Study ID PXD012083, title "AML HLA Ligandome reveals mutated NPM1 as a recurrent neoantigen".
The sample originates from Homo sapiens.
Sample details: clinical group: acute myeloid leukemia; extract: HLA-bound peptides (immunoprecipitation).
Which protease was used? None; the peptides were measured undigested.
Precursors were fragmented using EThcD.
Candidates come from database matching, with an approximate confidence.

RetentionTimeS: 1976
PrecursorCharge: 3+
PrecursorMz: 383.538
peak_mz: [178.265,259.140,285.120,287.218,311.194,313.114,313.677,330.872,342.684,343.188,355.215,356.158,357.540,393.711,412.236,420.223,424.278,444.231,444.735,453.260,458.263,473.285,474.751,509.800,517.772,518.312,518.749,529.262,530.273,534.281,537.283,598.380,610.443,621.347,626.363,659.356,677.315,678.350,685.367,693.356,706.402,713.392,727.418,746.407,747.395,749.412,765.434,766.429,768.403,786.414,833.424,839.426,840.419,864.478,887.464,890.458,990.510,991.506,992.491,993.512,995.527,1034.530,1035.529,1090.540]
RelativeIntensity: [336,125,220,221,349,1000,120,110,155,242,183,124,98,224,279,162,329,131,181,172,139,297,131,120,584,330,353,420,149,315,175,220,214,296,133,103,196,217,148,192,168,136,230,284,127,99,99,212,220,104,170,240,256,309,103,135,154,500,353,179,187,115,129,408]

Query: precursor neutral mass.
In daltons, 1147.592, from (m/z − 1.00728) × 3.

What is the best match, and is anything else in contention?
{"HRAM(ox)RTTFL": "high"}

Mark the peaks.
621.347: z5 | 839.426: z7 | 995.527: z8 | 311.194: c2 | 529.262: c4 | 685.367: c5 | 343.188: c5²⁺ | 786.414: c6 | 393.711: c6²⁺ | 887.464: c7 | 444.231: c7²⁺ | 1034.530: c8 | 517.772: c8²⁺ | 1035.529: c8+i

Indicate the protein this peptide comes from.
1-acyl-sn-glycerol-3-phosphate acyltransferase beta (AGPAT2, O15120), residues 249 to 257.

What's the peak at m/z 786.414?
m/z 786.414, ion c6, the first 6 residues (HRAMRT), charge 1+.